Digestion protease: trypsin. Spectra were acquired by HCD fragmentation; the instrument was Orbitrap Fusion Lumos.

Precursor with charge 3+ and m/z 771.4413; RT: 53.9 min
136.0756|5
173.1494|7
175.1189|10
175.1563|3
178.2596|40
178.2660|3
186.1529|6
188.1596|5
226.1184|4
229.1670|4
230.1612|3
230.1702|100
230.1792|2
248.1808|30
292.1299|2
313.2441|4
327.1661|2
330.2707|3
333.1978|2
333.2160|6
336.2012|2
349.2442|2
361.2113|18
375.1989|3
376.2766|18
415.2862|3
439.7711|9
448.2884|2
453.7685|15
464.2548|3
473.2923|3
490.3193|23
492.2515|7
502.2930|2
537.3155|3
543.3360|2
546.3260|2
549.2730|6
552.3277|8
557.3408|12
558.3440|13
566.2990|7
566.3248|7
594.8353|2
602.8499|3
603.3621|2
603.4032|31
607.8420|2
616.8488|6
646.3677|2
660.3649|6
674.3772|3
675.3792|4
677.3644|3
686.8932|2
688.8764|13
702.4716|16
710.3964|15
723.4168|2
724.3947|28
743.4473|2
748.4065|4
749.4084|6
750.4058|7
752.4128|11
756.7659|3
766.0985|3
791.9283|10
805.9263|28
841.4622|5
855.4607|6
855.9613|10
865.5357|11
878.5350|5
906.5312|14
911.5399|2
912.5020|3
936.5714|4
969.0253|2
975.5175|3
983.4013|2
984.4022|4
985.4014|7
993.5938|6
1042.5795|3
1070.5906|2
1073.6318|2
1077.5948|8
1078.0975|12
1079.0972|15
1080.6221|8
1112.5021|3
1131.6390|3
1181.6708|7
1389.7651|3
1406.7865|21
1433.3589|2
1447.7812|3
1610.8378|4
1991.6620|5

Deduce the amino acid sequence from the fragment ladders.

Precursor record: m/z 771.4413 | charge 3+ | neutral mass 2311.302 Da.

y ladder, starting at 19.018 for water plus a proton, read from the C-terminus:
y1 376.2766: +357.2588 = K(+229.16)
y2 490.3193: +114.0427 = N
y3 603.4032: +113.0839 = L/I
y4 702.4716: +99.0684 = V
y5 865.5357: +163.0641 = Y
y6 936.5714: +71.0357 = A
y7 993.5938: +57.0224 = G
y8 1080.6221: +87.0283 = S
y9 1181.6708: +101.0487 = T
y11 1406.7865: +225.1157 = a mass that would fit P + Q
From: last y ion; to: whole peptide (MH+); difference: 905.52 = a gap, left open

Starting from a proton (1.007), the b series reads from the N-terminus:
b1 361.2113: +360.2040 = M with the terminal +229.16
b2 492.2515: +131.0402 = M
b3 549.2730: +57.0215 = G
b4 906.5312: +357.2582 = K(+229.16)
b6 1131.6390: +225.1078 = a mass that would fit P + Q
b? 1447.7812: +316.1422 = a mass that would fit C(+57.02) + R
b? 1610.8378: +163.0566 = Y

These singly charged ions give only part of the sequence: [TMT6plex]-MMGK[TMT6plex]<gap 225.1078>TSGAYVLNK[TMT6plex]. Any L could be I.

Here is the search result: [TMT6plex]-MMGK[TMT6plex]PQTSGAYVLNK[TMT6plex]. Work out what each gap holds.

PQ accounts for the 225.1078 gap (calc. 225.111).
Calculated mass 2311.300 Da; observed 2311.302 Da.

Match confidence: 0.99
Labelled peaks: 376.2766 y(1)+, 490.3193 y(2)+, 603.4032 y(3)+, 702.4716 y(4)+, 865.5357 y(5)+, 936.5714 y(6)+, 993.5938 y(7)+, 1080.6221 y(8)+, 1181.6708 y(9)+, 1406.7865 y(11)+, 361.2113 b(1)+, 492.2515 b(2)+, 549.2730 b(3)+, 906.5312 b(4)+, 453.7685 b(4)++, 502.2930 b(5)++, 1131.6390 b(6)+, 566.3248 b(6)++, 616.8488 b(7)++, 660.3649 b(8)++, 688.8764 b(9)++, 1447.7812 b(10)+, 724.3947 b(10)++, 1610.8378 b(11)+, 805.9263 b(11)++, 855.4607 b(12)++, 969.0253 b(14)++, 473.2923 y(2)-NH3+, 646.3677 y(10)-H2O++, 1389.7651 y(11)-NH3+, 607.8420 b(7)-H2O++, 333.2160 a(1)+, 464.2548 a(2)+, 878.5350 a(4)+, 226.1184 int PQ, 292.1299 int GAY, 327.1661 int PQT, 415.2862 int GK[TMT6plex], 546.3260 int MGK[TMT6plex], 136.0756 imm. Y, 230.1702 intact tag, 855.9613 b(12)++ isotope